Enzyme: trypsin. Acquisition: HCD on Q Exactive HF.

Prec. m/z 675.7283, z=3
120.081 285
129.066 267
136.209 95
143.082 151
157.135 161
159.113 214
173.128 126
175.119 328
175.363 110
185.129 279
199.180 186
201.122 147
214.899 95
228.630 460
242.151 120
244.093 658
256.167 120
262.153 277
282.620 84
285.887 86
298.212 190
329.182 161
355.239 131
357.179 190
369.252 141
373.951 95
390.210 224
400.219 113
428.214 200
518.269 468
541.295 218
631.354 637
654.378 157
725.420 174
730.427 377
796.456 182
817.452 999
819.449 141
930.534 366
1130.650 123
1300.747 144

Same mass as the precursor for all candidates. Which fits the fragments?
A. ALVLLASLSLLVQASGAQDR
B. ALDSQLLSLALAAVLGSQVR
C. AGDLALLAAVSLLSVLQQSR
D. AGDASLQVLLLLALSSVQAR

C, which is AGDLALLAAVSLLSVLQQSR. Matched b and y ions: 2 for A, 2 for B, 18 for C and 3 for D.

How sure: 99%
Fragment assignments: 175.12 (y_1+) | 262.15 (y_2+) | 390.21 (y_3+) | 518.27 (y_4+) | 631.35 (y_5+) | 730.43 (y_6+) | 817.45 (y_7+) | 930.53 (y_8+) | 1130.65 (y_10+) | 1300.75 (y_12+) | 129.07 (b_2+) | 244.09 (b_3+) | 357.18 (b_4+) | 428.21 (b_5+) | 541.30 (b_6+) | 654.38 (b_7+) | 725.42 (b_8+) | 796.46 (b_9+) | 400.22 (y_7-H2O++) | 329.18 (a_4+) | 143.08 (int. AA) | 157.14 (int. LA-CO) | 173.13 (int. SL-CO) | 185.13 (int. LA) | 201.12 (int. SL) | 242.15 (int. LQ) | 256.17 (int. LAA) | 298.21 (int. LAL) | 369.25 (int. ALLA)